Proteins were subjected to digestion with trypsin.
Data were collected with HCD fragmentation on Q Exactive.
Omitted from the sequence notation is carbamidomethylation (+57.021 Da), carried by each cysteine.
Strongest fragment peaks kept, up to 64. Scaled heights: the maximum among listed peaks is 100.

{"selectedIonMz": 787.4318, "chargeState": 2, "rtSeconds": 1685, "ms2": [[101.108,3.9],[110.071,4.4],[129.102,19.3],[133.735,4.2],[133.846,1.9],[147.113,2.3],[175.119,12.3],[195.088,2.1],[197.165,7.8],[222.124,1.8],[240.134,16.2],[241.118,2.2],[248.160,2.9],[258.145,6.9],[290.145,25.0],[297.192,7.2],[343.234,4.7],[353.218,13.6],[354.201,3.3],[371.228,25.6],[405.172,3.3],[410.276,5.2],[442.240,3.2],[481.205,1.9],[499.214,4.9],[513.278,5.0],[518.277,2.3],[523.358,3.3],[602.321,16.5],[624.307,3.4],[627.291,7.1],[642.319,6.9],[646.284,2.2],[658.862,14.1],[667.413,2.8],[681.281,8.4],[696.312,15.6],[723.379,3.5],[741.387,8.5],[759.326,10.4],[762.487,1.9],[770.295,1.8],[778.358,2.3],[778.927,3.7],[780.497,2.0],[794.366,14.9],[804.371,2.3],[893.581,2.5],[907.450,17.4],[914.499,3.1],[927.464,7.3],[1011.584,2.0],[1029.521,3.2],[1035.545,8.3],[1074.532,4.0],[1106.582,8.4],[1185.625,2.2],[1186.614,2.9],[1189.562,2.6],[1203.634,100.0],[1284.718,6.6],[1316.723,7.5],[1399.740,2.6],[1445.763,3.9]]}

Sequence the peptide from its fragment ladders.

Precursor: m/z 787.4318; charge: 2+; neutral mass: 1572.849 Da.

Reading the y ions from the C-terminus, with water plus a proton (19.018) as the start:
y1 175.119: +156.101 = R
y2 290.145: +115.026 = D
y3 405.172: +115.027 = D
y5 681.281: +276.109 = a gap, perhaps E + F
y6 794.366: +113.085 = L/I
y7 907.450: +113.084 = L/I
y8 1035.545: +128.095 = K
y9 1106.582: +71.037 = A
y10 1203.634: +97.052 = P
y11 1316.723: +113.089 = L/I
y12 1445.763: +129.040 = E
Delta mass, final y ion to intact peptide (MH+): 128.09 = K

The b series goes from the N-terminus, and its starting value is a proton (1.007):
b2 258.145: +257.138 = a gap, perhaps E + K, or R + T
b3 371.228: +113.083 = L/I
b? 667.413: +296.185 = unidentified residues
b? 780.497: +113.084 = L/I
b? 893.581: +113.084 = L/I
b? 1284.718: +391.137 = unidentified residues
b? 1399.740: +115.022 = D
Beyond the last b ion, up to the whole peptide (MH+, less water): 156.11 = R

Putting the steps together: KELPAKLL[276.109 Da]DDR. This is not a full sequence. Read L as L or I.

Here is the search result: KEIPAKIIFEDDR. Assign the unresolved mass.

Gap 276.109 -> FE (276.111)
Peptide mass: 1572.851 Da (calculated).

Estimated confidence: very high
Fragment ions: y1 = 175.12 | y2 = 290.15 | y3 = 405.17 | y5 = 681.28 | y6 = 794.37 | y7 = 907.45 | y8 = 1035.55 | y8^2 = 518.28 | y9 = 1106.58 | y10 = 1203.63 | y10^2 = 602.32 | y11 = 1316.72 | y11^2 = 658.86 | y12 = 1445.76 | y12^2 = 723.38 | b2 = 258.15 | b3 = 371.23 | b6 = 667.41 | b7 = 780.50 | b8 = 893.58 | b11 = 1284.72 | b12 = 1399.74 | y10-18 = 1185.63 | y10-17 = 1186.61 | b2-18 = 240.13 | b2-17 = 241.12 | b3-18 = 353.22 | b3-17 = 354.20 | b7-18 = 762.49 | a1 = 101.11 | a3 = 343.23 | internal-PAK = 297.19 | internal-IPAK = 410.28 | internal-PAKII = 523.36